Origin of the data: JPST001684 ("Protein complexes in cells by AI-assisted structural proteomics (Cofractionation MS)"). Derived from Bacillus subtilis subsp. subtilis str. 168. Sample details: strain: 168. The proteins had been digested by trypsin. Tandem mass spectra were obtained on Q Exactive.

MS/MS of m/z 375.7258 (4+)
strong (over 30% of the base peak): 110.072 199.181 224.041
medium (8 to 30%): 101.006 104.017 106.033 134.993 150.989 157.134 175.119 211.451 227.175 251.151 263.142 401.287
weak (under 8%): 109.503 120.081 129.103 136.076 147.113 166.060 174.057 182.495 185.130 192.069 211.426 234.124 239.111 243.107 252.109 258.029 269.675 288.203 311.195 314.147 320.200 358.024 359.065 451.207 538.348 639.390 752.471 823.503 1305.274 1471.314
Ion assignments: 175.119 y1, 288.203 y2, 401.287 y3, 538.348 y4, 269.675 y4^2, 639.390 y5, 320.200 y5^2, 752.471 y6, 823.503 y7, 185.130 b2, 311.195 y5-H2O^2, 157.134 a2, 314.147 int NQA, 451.207 int HNQA, 110.072 imm H
Peptide: ALLHNQAITHLLR
ID confidence: high, 99%
Mass error: +0.6 ppm
Share of listed intensity explained: 30%
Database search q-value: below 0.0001
Neutral mass: 1498.874 Da
Order not fixed by the main ion series: A1-L2, L3-Q6